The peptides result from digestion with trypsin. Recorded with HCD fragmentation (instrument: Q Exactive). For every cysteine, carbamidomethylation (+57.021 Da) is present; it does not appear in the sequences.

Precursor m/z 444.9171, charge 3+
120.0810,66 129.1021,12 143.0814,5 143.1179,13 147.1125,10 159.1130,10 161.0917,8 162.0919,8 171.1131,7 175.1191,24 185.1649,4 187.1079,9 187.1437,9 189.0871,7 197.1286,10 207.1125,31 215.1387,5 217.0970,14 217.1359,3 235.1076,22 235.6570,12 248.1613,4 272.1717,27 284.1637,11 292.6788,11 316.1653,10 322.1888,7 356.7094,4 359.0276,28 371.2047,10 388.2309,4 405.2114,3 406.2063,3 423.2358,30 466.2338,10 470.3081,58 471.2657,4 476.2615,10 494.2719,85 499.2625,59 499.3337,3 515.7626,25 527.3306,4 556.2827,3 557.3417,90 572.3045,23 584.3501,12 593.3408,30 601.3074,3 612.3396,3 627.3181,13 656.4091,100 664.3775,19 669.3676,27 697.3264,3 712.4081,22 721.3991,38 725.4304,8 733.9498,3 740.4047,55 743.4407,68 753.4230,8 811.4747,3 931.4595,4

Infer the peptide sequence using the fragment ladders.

Precursor m/z 444.9171, charge 3+, neutral mass 1331.729 Da.

From a start of water plus a proton (19.018), the y ions read from the C-terminal end:
y1 175.1191: +156.1013 = R
y2 322.1888: +147.0697 = F
y3 423.2358: +101.0470 = T
y4 494.2719: +71.0361 = A
y5 593.3408: +99.0689 = V
y6 664.3775: +71.0367 = A
y7 721.3991: +57.0216 = G
Gap from the last y ion to MH+: 611.34 = a gap that this step does not resolve

b fragments, read from the N-terminus, starting with one proton (1.007):
b(n) 371.2047: +370.1974 = a gap that this step does not resolve
b(n) 499.2625: +128.0578 = Q
b(n) 669.3676: +170.1051 = maybe A + V, or G + L/I; order not shown
b(n) 740.4047: +71.0371 = A

b 499.2625 plus y 721.3991 differs from the neutral mass plus two protons by 113.08 = L/I

Partial sequence: [370.1974]QLGAVATFR. Any L could be I.

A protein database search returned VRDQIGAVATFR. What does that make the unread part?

VRD accounts for the 370.1974 gap (calc. 370.196).
Total: 1331.731 Da calculated, 1331.729 Da from the precursor.

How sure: 99%
Fragment annotation: 175.12 is y1, 322.19 is y2, 423.24 is y3, 494.27 is y4, 593.34 is y5, 664.38 is y6, 721.40 is y7, 371.20 is b3, 499.26 is b4, 669.37 is b6, 740.40 is b7, 406.21 is y3-NH3, 476.26 is y4-H2O, 120.08 is b2-NH3²⁺, 471.27 is a4, 712.41 is a7
Apparently also in the isolation window: FSVSPVVR/2 at m/z 445.76, with 235.11 is b2, 470.31 is y4, 557.34 is y5, 656.41 is y6, 743.44 is y7